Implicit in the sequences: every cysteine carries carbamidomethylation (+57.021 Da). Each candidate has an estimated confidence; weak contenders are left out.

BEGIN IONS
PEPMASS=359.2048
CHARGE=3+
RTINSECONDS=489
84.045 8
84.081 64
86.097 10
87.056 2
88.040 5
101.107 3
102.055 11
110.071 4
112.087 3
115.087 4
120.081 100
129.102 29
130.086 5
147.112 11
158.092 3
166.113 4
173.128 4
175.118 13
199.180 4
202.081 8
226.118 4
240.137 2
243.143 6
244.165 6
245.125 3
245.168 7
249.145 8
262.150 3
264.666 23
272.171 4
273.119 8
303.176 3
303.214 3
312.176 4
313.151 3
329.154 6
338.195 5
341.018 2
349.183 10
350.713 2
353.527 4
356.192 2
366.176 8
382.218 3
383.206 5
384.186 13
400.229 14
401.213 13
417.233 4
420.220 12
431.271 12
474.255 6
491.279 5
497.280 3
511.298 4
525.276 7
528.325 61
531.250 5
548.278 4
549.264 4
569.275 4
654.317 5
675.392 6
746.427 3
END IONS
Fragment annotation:
| m/z | ion |
|---|---|
| 120.081 | immonium F |
| 84.081 | immonium K-NH3 |
| 528.325 | y4 |
| 129.102 | y1-H2O |
| 264.666 | y4++ |
| 401.213 | b4 |
| 384.186 | b4-NH3 |
| 431.271 | y3 |
| 147.112 | y1 |
| 273.119 | NSA internal |
| 84.045 | immonium Q-NH3 |
| 202.081 | NS internal |
| 675.392 | y5 |
| 243.143 | b2 |
| 474.255 | y8++ |
| 531.250 | b5-NH3 |
| 383.206 | b4-H2O |
| 130.086 | y1-NH3 |
| 338.195 | y5++ |
| 417.233 | y7++ |
| 226.118 | b2-NH3 |
| 548.278 | b5 |
| 511.298 | y4-NH3 |
| 353.527 | precursor-NH3+++ |
| 382.218 | PQR internal |
| 303.214 | y2 |
| 313.151 | b3-NH3 |
| 746.427 | y6 |
| 101.107 | a1 |
| 112.087 | immonium R-NH3 |
| 87.056 | immonium N |
Candidate: KNSAFPQRK
Posterior probability: 99%
Competing matches: none
Cleavages seen: 8 of 8 | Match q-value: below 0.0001 | Protein: Large ribosomal subunit protein uL29 (100121722, A0A7M7G4G3) | Residues: 110-118 | Organism: Nasonia vitripennis | Order not shown by the fragments: none
Likely interfering peptide: DGRPVEASSR [z=3] - y1 175.118, y2 262.150, b3 329.154, y3 349.183, y4 420.220, b5 525.276, y5 549.264, b6 654.317

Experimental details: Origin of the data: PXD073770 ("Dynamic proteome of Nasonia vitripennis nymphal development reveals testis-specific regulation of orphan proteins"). The material is from Nasonia vitripennis. The sample was digested using trypsin. What were the spectra measured on? Q Exactive HF.